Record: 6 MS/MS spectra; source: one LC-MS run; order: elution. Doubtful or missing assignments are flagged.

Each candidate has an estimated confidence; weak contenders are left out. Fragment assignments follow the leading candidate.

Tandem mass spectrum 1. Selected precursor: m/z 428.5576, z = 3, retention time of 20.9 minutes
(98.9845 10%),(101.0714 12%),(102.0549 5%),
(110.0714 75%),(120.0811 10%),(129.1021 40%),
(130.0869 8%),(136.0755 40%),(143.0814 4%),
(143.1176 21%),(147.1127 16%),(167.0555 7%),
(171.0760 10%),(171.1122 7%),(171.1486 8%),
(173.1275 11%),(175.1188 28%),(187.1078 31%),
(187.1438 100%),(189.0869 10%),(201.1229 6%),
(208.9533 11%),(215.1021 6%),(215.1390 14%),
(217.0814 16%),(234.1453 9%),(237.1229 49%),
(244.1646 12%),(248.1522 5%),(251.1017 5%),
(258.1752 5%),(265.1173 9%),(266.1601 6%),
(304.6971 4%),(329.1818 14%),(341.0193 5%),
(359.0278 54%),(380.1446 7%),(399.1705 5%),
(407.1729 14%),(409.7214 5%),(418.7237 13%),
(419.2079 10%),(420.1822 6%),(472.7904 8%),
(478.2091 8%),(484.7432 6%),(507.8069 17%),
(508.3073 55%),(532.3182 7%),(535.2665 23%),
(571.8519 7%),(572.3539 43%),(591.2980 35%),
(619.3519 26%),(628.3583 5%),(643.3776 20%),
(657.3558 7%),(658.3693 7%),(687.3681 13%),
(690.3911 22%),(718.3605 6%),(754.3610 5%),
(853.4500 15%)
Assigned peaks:
- y1, 175.12
- y6, 718.36
- b2, 217.08
- y7-H2O++, 419.21
- a2, 189.09
- imm H, 110.07
- imm Y, 136.08
What it could be:
  TDLVHTHYAAR - 40%

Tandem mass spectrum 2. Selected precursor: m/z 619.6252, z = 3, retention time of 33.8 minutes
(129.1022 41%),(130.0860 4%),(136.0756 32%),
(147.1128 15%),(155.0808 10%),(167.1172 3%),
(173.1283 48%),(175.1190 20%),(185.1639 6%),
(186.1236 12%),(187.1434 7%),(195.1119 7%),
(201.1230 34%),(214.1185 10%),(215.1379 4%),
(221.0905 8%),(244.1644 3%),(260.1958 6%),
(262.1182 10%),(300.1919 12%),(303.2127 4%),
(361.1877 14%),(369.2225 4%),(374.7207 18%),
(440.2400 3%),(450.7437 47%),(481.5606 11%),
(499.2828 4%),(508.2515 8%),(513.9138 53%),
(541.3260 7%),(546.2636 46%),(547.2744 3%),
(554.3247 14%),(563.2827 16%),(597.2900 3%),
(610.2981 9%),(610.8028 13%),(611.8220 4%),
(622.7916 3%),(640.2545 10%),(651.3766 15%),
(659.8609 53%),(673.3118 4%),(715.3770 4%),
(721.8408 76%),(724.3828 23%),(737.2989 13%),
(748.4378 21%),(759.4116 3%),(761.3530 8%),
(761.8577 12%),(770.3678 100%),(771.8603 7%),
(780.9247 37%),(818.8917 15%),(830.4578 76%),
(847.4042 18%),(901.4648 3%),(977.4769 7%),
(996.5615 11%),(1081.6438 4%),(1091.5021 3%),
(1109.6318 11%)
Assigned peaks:
- y1, 175.12
- y3, 369.22
- y7++, 450.74
- y8++, 508.25
- y10++, 622.79
- y11++, 673.31
- y12++, 721.84
- y13++, 770.37
- y13+++, 513.91
- y14++, 818.89
- y14+++, 546.26
- y15++, 847.40
- b2, 221.09
- y13-H2O++, 761.35
- y13-NH3++, 761.86
- internal PPTNDD, 640.25
- imm Y, 136.08
What it could be:
  YGPPPTNDDFRNNPPR - 99%
Precursor error: -3.4 ppm
Share of listed intensity explained: 42%
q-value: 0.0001

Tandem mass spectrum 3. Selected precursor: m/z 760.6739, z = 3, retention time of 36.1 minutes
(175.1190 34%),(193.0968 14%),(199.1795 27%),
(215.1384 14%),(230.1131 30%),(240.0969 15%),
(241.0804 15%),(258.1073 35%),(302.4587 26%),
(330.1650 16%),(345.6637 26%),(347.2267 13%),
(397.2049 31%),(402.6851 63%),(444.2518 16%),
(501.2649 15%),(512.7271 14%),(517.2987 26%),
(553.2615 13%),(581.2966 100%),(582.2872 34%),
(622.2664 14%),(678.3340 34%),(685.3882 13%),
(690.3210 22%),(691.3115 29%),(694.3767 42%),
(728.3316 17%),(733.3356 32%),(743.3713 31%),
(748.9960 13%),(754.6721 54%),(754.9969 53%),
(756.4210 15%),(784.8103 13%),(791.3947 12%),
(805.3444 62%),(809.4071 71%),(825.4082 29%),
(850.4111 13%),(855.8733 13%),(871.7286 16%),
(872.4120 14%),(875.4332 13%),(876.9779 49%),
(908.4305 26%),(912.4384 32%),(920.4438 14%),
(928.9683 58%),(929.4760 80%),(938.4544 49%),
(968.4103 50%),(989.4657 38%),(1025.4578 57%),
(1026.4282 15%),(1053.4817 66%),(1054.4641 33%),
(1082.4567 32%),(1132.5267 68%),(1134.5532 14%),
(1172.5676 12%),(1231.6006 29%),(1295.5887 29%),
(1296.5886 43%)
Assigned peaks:
- y3, 347.23
- y5, 581.30
- y6, 694.38
- y7, 809.41
- y8, 938.45
- y9, 1053.48
- y12, 1295.59
- b2, 258.11
- y5-CH4SO, 517.30
- y7-H2O, 791.39
- y8-H2O, 920.44
- b2-H2O, 240.10
- b2-NH3, 241.08
- b5-H2O, 553.26
- b6-H2O, 690.32
- b6-NH3, 691.31
- b6-H2O++, 345.66
- b7-NH3, 805.34
- b7-H2O++, 402.69
- b8-NH3, 968.41
- b9-H2O++, 512.73
- b10-NH3, 1082.46
- b14-H2O++, 784.81
- a2, 230.11
- precursor-H2O+++, 754.67
- precursor-NH3+++, 755.00
- y12 isotope, 1296.59
What it could be:
  QEAIEHNYGGQDEDISM[Oxidation]TVK - 90%
Precursor error: -0.6 ppm
Share of listed intensity explained: 50%
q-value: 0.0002

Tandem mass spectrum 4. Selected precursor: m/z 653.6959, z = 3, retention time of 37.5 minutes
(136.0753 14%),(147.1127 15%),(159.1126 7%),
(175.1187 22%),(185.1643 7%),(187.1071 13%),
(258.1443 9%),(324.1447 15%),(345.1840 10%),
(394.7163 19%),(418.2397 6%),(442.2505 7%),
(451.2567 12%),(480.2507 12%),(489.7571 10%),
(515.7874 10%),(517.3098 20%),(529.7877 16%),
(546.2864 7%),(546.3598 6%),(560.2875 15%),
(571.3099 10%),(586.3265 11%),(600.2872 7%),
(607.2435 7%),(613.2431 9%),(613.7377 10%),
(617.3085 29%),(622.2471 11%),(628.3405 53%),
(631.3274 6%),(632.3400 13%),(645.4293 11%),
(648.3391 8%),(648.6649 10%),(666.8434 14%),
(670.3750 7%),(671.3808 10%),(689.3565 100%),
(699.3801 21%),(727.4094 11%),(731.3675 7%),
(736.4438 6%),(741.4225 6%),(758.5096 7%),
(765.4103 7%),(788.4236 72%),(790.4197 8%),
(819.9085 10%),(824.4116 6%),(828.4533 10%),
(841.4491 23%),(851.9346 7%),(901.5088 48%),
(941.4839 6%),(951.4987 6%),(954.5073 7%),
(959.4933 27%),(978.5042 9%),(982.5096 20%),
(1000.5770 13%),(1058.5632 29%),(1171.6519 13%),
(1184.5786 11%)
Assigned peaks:
- y1, 175.12
- y6, 632.34
- y7, 788.42
- y7++, 394.72
- y8, 901.51
- y8++, 451.26
- y9++, 515.79
- b6, 670.38
- b7, 727.41
- b8, 828.45
- b10, 1058.56
- b10++, 529.79
- b11, 1171.65
- b11++, 586.33
- y8-H2O++, 442.25
- internal AVS, 258.14
What it could be:
  IRTALDGTTEIRAVSAER - 90%
Precursor error: +5.8 ppm
Share of listed intensity explained: 32%
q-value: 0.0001

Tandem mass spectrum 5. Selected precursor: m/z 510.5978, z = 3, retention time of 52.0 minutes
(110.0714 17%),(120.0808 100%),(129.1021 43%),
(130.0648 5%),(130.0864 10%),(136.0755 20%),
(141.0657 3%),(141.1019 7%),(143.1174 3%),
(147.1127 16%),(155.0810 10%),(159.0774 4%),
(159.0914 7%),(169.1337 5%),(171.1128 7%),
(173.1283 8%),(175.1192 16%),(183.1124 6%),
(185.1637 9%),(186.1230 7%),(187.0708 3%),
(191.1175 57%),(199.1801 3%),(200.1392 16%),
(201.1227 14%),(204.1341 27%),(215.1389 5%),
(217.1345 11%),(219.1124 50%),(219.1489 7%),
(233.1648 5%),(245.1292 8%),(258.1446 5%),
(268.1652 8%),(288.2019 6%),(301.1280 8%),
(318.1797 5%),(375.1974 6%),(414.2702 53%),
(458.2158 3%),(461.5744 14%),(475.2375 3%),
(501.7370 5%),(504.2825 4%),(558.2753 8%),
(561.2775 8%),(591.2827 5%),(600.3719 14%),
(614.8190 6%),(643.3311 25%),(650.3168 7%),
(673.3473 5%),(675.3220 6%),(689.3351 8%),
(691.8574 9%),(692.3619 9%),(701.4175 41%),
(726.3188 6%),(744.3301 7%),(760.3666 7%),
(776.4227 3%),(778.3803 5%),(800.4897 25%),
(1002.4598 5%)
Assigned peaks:
- y1, 147.11
- y2, 204.13
- y6, 650.32
- y7, 778.38
- y8++, 458.22
- y9, 1002.46
- y9++, 501.74
- y10++, 558.28
- y11++, 614.82
- y12++, 643.33
- y13++, 691.86
- y13+++, 461.57
- b2, 245.13
- y1-H2O, 129.10
- y1-NH3, 130.09
- y2-H2O, 186.12
- y7-H2O, 760.37
- a2, 217.13
- internal PGL, 268.17
- imm H, 110.07
- imm F, 120.08
- y13++ isotope, 692.36
What it could be:
  FPGLLSHQESMVGK - 99%
Precursor error: +0.5 ppm
Share of listed intensity explained: 42%
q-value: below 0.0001
Probably mixed in: AFVTSVPIGK/2 at m/z 509.80, with b2 219.11, b3 318.18, y4 414.27, y6 600.37, y7 701.42, y8 800.49

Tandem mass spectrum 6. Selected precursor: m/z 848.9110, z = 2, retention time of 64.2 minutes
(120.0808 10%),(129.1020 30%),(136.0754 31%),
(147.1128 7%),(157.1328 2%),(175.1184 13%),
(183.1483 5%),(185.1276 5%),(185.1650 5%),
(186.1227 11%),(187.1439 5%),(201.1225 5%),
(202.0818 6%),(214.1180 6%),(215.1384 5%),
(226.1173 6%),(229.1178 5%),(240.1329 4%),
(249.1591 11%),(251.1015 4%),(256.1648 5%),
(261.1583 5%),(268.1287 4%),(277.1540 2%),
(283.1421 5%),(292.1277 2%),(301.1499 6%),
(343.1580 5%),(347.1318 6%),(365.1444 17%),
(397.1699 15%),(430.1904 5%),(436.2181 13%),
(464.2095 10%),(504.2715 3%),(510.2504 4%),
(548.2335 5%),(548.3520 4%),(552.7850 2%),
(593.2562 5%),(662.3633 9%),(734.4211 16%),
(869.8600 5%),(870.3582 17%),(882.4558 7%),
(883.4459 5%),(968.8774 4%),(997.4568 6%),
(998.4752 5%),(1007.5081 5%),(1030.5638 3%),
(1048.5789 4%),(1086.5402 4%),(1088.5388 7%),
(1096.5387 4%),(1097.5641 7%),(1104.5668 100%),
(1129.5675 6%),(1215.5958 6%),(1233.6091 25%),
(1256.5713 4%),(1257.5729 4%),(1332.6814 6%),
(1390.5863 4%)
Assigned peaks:
- y1, 175.12
- y4, 548.35
- y6, 734.42
- y9, 1007.51
- y10, 1104.57
- y10++, 552.79
- y11, 1233.61
- y12, 1332.68
- b2, 251.10
- b3, 365.14
- b4, 464.21
- b5, 593.26
- y10-H2O, 1086.54
- y11-H2O, 1215.60
- b3-H2O, 347.13
- a4, 436.22
- internal NV-CO, 186.12
- internal VE-CO, 201.12
- internal SN, 202.08
- internal NV, 214.12
- internal VE, 229.12
- internal IF, 261.16
- internal SNV, 301.15
- internal NVE, 343.16
- internal SNVE, 430.19
- imm F, 120.08
- imm Y, 136.08
What it could be:
  YSNVEPSADGEIIFR - 99%
Precursor error: -1.7 ppm
Share of listed intensity explained: 59%
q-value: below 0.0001

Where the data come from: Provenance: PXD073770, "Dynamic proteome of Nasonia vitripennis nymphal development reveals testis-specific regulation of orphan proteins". Organism: Nasonia vitripennis. Enzyme used for proteolysis: trypsin. Acquisition instrument: Q Exactive HF.